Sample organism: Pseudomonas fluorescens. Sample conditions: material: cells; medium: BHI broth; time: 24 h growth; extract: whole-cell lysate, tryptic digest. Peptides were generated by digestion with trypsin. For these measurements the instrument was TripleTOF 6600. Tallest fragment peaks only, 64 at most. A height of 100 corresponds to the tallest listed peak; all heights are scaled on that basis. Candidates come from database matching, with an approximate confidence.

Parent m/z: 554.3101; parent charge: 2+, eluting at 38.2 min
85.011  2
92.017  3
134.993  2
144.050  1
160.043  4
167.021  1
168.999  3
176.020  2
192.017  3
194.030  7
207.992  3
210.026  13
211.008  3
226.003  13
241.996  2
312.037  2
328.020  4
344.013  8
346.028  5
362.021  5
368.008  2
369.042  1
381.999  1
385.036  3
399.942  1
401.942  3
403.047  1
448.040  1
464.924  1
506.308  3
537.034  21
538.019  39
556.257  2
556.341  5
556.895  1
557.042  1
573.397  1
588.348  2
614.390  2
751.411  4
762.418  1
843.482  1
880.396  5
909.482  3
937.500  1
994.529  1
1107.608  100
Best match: LGSVYDKAVR
Est. probability: 0.90
Other candidates: nothing close
Calculated monoisotopic mass: 1106.6084 Da | Error: -2.5 ppm | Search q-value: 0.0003 | Organism: Pseudomonas fluorescens
Explained peaks:
- y5, 588.348
- y6, 751.411
- y8, 937.500
- y9, 994.529